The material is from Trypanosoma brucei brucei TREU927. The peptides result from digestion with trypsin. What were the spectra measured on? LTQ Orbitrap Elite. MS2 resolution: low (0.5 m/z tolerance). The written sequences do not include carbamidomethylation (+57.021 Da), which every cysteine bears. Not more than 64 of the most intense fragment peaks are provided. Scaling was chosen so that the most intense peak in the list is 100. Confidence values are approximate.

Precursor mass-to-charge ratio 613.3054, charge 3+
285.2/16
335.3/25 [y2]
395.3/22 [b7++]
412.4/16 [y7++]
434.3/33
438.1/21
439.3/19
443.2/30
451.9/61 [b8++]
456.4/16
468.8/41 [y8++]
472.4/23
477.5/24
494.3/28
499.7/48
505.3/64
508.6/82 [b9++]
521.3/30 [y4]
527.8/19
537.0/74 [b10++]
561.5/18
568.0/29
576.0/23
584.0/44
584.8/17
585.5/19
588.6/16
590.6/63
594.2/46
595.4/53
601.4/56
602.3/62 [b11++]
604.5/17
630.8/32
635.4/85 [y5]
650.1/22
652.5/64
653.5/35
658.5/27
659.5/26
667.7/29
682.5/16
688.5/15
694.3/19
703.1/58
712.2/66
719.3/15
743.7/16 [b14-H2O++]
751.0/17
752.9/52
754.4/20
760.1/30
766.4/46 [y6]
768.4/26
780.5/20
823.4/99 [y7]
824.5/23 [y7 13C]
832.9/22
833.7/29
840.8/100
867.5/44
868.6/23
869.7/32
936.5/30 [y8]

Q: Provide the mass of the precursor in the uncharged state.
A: It is 1836.894 Da, since (m/z − 1.00728) × 3 gives that value.

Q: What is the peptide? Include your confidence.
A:
* ELHAPQLLLGMNDACR [99%]

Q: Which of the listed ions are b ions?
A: b7, b8, b9, b10 and b11.

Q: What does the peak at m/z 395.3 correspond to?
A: For m/z 395.3, the assignment is b7++: the first 7 residues (ELHAPQL), charge 2+.